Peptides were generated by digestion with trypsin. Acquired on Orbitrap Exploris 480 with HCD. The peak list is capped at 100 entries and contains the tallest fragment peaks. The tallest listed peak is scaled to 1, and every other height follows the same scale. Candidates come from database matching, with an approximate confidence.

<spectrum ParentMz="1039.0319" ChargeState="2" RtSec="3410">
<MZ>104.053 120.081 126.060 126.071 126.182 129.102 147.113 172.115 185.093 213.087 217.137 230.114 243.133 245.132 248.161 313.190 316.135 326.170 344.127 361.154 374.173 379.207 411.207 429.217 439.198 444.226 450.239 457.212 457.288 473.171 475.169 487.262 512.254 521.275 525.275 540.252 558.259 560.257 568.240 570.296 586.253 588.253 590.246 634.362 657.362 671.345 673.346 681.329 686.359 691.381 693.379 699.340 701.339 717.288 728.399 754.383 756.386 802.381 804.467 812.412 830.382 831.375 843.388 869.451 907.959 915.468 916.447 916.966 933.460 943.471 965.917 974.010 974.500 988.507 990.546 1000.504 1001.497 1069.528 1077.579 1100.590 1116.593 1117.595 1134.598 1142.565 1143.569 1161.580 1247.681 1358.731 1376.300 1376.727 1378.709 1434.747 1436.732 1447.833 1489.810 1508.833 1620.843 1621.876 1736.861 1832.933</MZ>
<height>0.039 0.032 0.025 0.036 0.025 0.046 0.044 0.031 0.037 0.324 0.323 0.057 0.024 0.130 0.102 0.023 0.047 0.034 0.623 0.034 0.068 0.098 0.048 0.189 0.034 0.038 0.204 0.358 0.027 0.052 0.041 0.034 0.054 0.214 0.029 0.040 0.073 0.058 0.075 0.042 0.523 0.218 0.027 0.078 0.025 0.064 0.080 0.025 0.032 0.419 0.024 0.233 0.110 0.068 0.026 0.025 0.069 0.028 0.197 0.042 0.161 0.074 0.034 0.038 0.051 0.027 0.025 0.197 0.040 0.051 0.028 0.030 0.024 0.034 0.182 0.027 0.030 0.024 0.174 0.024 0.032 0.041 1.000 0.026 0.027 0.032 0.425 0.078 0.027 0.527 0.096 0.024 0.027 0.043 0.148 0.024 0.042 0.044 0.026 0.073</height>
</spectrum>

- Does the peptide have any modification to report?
  Nope.

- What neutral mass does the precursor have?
  2076.049 Da [(m/z − 1.00728) × 2].

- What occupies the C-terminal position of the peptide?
  K, that is, lysine.

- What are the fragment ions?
  y1 (147.11) | y2 (248.16) | y3 (379.21) | y4 (450.24) | y5 (521.28) | y6 (634.36) | y7 (691.38) | y8 (804.47) | y9 (990.55) | y10 (1077.58) | y11 (1134.60) | y12 (1247.68) | y13 (1376.73) | y14 (1489.81) | y15 (1620.84) | y17 (1832.93) | y17²⁺ (916.97) | b2 (245.13) | b4 (457.21) | b5 (588.25) | b6 (701.34) | b7 (830.38) | b8 (943.47) | y1-H2O (129.10) | y9-NH3²⁺ (487.26) | y11-H2O (1116.59) | y13-H2O (1358.73) | y17-H2O²⁺ (907.96) | b4-H2O (439.20) | a2 (217.14) | a4 (429.22) | a5 (560.26) | a6 (673.35) | a7 (802.38) | a8 (915.47) | int PD-CO (185.09) | int PD (213.09) | int IE (243.13) | int GLAA (313.19) | int LPD (326.17) | int PDM (344.13) | int MIE (374.17) | int IGSW (444.23) | int PDMIE (586.25) | int PDMIEI (699.34) | immonium M (104.05) | y11-H2O M+1 (1117.60)

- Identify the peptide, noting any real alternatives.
  MLPDMIEIGSWIGLAAMTK
Estimated confidence: 99%

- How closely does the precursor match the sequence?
  The calculated value is m/z 1039.0302, and the resulting error is +1.7 ppm.